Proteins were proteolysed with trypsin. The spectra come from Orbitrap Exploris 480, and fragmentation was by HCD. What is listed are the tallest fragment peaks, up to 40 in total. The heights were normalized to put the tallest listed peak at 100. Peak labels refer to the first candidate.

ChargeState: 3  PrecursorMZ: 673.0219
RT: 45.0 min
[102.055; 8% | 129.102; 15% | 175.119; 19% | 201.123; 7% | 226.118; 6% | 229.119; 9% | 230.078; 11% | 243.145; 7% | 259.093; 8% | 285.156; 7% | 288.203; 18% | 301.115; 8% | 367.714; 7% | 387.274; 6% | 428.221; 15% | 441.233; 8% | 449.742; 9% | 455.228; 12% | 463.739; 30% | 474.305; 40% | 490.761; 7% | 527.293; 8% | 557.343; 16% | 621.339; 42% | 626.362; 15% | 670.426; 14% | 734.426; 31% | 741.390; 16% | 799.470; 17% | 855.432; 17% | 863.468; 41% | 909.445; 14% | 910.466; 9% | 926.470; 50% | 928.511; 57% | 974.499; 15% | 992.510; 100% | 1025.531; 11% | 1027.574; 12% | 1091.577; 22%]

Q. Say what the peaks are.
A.
175.119	y1
288.203	y2
387.274	y3
474.305	y4
621.339	y5
734.426	y6
367.714	y6++
863.468	y7
992.510	y8
1091.577	y9
243.145	b2
527.293	b5
626.362	b6
741.390	b7
855.432	b8
428.221	b8++
926.470	b9
463.739	b9++
1025.531	b10
557.343	y5-CH4SO
670.426	y6-CH4SO
799.470	y7-CH4SO
928.511	y8-CH4SO
974.499	y8-H2O
1027.574	y9-CH4SO
226.118	b2-NH3
909.445	b9-NH3
455.228	b9-NH3++
201.123	internal VE-CO
229.119	internal VE
230.078	internal DN
259.093	internal EE
285.156	internal NGL
301.115	internal DNA
102.055	imm. E

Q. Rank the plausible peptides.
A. NKNGLVDNAVEELM[Oxidation]SVLR (secure, 99%)

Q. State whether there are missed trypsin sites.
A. Cleavage did not occur after K2; the total is 1.

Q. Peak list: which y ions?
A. y1, y2, y3, y4, y5, y6, y7, y8 and y9.

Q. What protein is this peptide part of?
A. Adenylate kinase (adkA, Q6LYG0, Methanococcus maripaludis), residues 175 to 192.